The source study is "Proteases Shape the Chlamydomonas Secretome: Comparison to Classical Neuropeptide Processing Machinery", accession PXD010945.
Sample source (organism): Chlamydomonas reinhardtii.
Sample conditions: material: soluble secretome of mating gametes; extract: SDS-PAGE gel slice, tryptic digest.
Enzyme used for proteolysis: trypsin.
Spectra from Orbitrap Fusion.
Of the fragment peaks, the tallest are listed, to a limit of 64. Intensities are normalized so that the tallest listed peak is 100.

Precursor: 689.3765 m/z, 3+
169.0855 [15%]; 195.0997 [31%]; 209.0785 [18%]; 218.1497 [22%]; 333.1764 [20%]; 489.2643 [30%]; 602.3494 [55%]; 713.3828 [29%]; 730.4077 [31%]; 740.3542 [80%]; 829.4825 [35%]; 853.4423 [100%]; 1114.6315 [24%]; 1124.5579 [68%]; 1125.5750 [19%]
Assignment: ERPIEDLVDGLVQLGVDAK
ID confidence: 0.99
Calculated monoisotopic mass: 2065.1055 Da; Error: +1.0 ppm; Bonds covered: 9 of 18; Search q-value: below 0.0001; Taxon: Chlamydomonas reinhardtii; Order taken from the database: E1-D6, V8-G10, G15-V16, A18-K19
Assigned peaks:
  218.15 y2
  333.18 y3
  489.26 y5
  602.35 y6
  713.38 y7-NH3
  730.41 y7
  740.35 b6
  829.48 y8
  853.44 b7
  1124.56 b10